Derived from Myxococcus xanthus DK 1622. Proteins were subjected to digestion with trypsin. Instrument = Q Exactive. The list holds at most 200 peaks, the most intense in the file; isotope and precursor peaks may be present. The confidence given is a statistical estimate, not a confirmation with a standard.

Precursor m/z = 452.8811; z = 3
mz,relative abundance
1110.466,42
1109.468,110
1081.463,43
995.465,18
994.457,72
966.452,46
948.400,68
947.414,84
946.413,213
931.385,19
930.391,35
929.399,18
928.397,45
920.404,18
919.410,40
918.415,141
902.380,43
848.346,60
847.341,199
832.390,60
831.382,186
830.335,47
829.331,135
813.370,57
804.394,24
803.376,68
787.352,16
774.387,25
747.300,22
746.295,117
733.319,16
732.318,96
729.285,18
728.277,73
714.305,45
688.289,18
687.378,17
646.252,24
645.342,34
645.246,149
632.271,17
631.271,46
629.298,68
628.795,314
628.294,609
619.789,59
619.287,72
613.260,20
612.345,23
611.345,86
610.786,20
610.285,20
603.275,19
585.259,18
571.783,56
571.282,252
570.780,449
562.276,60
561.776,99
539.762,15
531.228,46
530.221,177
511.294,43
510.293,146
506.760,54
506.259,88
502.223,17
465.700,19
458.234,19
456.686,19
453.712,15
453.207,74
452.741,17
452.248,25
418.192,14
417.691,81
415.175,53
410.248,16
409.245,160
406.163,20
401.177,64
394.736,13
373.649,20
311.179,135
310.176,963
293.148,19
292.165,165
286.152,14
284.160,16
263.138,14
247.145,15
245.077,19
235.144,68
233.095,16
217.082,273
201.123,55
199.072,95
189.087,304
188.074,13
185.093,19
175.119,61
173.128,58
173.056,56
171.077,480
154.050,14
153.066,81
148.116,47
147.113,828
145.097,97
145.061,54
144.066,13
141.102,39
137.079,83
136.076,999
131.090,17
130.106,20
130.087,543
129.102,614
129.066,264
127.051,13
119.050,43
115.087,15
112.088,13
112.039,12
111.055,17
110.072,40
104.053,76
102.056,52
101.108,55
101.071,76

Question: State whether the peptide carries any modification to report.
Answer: No reportable modification.

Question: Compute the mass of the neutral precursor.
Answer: M = (m/z − 1.00728) × 3 = 1355.621 Da.

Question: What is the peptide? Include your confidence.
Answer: TDEREDTTVYK, secure, 99%

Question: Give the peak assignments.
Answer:
147.113	y1
310.176	y2
409.245	y3
510.293	y4
611.345	y5
506.259	y8++
570.780	y9++
628.294	y10++
217.082	b2
502.223	b4
631.271	b5
746.295	b6
373.649	b6++
847.341	b7
129.102	y1-H2O
130.087	y1-NH3
292.165	y2-H2O
293.148	y2-NH3
561.776	y9-H2O++
619.287	y10-H2O++
199.072	b2-H2O
613.260	b5-H2O
829.331	b7-H2O
415.175	b7-H2O++
189.087	a2
603.275	a5
173.128	internal TV-CO
201.123	internal TV
235.144	internal VY-CO
245.077	internal DE
263.138	internal VY
286.152	internal ER
401.177	internal DER
530.221	internal DERE
101.108	Imm-K
102.056	Imm-E
112.088	Imm-R-NH3
136.076	Imm-Y
130.106	y1-H2O M+1
131.090	y1-NH3 M+1
137.079	Imm-Y M+1
148.116	y1 M+1
311.179	y2 M+1
410.248	y3 M+1
506.760	y8++ M+1
511.294	y4 M+1
531.228	internal DERE M+1
562.276	y9-H2O++ M+1
571.282	y9++ M+1
571.783	y9++ M+2
612.345	y5 M+1
619.789	y10-H2O++ M+1
628.795	y10++ M+1
629.298	y10++ M+2
632.271	b5 M+1
747.300	b6 M+1
830.335	b7-H2O M+1
848.346	b7 M+1

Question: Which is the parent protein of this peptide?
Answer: MbtH-like domain protein (MXAN_3118, Q1D7Q2), residues 2 to 12.

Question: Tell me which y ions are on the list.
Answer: y1, y2, y3, y4, y5, y8, y9 and y10.

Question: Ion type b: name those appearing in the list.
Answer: b2, b4, b5, b6 and b7.